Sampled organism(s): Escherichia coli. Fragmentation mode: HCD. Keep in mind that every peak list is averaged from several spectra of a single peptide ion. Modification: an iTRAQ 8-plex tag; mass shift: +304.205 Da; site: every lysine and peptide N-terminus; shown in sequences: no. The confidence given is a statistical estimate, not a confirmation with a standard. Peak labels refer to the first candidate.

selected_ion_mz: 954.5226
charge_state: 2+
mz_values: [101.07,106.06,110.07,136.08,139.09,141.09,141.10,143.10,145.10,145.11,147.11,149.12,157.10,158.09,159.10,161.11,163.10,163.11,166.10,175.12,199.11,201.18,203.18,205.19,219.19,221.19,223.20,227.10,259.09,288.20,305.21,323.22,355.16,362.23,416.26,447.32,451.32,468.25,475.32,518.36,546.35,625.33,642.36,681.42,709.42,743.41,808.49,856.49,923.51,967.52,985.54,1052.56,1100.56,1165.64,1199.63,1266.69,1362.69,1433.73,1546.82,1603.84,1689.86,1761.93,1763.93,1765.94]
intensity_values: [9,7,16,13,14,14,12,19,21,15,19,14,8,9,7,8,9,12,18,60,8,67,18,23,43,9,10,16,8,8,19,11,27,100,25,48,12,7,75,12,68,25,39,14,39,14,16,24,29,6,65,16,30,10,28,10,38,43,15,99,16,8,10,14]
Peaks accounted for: 175.12 y1, 288.20 y2, 416.26 y3, 642.36 y5, 743.41 y6, 856.49 y7, 985.54 y8, 1100.56 y9, 1199.63 y10, 1362.69 y11, 1433.73 y12, 1546.82 y13, 362.23 b1, 475.32 b2, 546.35 b3, 709.42 b4, 808.49 b5, 923.51 b6, 1052.56 b7, 1165.64 b8, 1266.69 b9, 158.09 y1-NH3, 625.33 y5-NH3, 967.52 y8-H2O, 447.32 a2, 518.36 a3, 681.42 a4, 199.11 int. TP, 227.10 int. PE, 355.16 int. PEQ, 468.25 int. PEQI, 101.07 Imm-Q, 136.08 Imm-Y, 305.21 tag ion
Leading candidate: GLAYVDELTPEQIR [99%]
PTMs: only the fixed ones; Formula: C78[13C]7H138N21[15N]O27; Calculated monoisotopic mass: 1907.0307 Da; Intensity explained: 63%; Source protein: Glutamine--tRNA ligase (glnS, P00962); Species: Escherichia coli